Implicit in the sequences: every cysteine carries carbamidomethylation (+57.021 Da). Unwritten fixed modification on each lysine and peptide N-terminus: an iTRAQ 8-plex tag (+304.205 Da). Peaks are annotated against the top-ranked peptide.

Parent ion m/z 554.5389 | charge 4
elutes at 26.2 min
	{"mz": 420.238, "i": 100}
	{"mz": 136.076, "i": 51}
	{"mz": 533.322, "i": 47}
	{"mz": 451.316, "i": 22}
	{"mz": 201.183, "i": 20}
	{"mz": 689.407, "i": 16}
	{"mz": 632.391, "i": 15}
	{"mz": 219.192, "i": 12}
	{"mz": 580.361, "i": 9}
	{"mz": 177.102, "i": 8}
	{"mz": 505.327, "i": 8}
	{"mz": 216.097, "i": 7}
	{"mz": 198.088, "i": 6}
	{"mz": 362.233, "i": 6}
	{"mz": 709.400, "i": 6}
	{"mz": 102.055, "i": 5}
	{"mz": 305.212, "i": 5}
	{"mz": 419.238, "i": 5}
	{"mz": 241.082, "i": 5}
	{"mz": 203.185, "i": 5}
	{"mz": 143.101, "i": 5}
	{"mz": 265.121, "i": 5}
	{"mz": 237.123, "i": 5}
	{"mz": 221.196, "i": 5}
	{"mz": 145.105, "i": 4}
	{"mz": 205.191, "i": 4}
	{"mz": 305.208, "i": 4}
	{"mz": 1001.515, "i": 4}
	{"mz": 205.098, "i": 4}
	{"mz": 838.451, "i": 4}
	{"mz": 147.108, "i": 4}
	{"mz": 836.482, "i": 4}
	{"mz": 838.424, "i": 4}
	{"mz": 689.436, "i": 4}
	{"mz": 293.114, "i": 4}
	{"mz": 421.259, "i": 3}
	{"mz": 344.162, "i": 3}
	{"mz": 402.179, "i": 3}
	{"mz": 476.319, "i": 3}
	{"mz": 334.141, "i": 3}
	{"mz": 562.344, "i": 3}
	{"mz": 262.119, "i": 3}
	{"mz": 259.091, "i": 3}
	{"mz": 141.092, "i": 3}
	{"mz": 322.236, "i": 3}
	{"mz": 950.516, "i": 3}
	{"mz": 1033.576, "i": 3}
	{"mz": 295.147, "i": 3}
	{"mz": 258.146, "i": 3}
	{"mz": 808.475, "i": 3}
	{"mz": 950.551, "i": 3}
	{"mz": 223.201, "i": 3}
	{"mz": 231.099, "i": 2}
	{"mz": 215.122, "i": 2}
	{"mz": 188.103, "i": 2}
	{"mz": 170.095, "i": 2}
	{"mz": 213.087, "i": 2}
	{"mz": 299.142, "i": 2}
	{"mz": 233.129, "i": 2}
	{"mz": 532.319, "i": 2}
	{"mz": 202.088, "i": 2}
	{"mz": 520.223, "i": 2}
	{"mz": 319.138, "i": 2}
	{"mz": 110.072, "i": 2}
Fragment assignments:
y1 451.316
y2 580.361
y3 709.400
y4 838.451
y5 1001.515
b1 420.238
b2 533.322
b3 632.391
b4 689.407
b5 836.482
b6 950.516
y2-H2O 562.344
b7-H2O 1033.576
a2 505.327
int. GF-CO 177.102
int. NT-CO 188.103
int. NT-H2O 198.088
int. GF 205.098
int. NT 216.097
int. EE-CO 231.099
int. EE-H2O 241.082
int. EE 259.091
int. FN 262.119
int. YE 293.114
int. GFN 319.138
imm E 102.055
imm Y 136.076
tag ion 305.212
Candidates:
  DIVGFNTYYEEEK [0.99]
Molecular formula: C87[13C]14H151N21[15N]2O32 | Bonds covered: 11 of 12 | Source protein: Uncharacterized protein (Ahy_A04g017068, A0A445D9V5) | Position in protein: 357-369 | Protein's organism: Arachis hypogaea | Stretches of unproven order: T7-Y8

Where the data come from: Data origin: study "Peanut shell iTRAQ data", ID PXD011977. The biological material was derived from Arachis hypogaea. The sample: run type: fraction series; material: shell; extract: high-pH reversed-phase peptide fraction; itraq channels: mixed treatment conditions. The digesting enzyme was trypsin. What were the spectra measured on? TripleTOF 5600.